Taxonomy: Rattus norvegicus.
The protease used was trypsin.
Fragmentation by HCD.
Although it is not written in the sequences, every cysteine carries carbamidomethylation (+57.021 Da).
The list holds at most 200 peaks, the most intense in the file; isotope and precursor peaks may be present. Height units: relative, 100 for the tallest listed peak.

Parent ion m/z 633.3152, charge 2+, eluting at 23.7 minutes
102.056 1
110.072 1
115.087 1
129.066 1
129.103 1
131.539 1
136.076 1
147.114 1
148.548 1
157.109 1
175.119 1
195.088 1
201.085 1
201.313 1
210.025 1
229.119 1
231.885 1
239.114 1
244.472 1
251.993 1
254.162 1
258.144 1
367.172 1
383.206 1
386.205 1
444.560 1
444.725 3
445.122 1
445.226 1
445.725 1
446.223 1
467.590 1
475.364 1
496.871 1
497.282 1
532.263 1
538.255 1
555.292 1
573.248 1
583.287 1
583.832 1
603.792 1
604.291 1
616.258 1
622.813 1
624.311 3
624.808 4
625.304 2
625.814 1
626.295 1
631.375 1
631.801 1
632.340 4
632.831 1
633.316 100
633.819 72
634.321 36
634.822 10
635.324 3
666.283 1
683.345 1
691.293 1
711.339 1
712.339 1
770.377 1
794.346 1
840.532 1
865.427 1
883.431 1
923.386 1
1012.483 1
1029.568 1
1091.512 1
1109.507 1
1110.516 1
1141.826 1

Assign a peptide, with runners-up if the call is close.
RPEAEGAPGPER (99%)

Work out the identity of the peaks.
102.056 imm. E, 129.066 internal GA, 157.109 y1-H2O, 175.119 y1, 254.162 b2, 383.206 b3, 538.255 y5-NH3, 555.292 y5, 583.287 b5, 624.311 parent-H2O++, 624.808 parent-NH3++, 625.304 parent-NH3++ isotope, 633.316 parent++, 633.819 parent++ isotope, 634.321 parent++ 2nd isotope, 634.822 parent++ 3rd isotope, 683.345 y7, 711.339 b7, 712.339 b7 isotope, 865.427 b9, 883.431 y9, 1012.483 y10, 1091.512 b11, 1109.507 y11, 1110.516 y11 isotope

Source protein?
ubiquitinyl hydrolase 1 (Otud7a, A0ABK0LYK0), residues 707 to 718.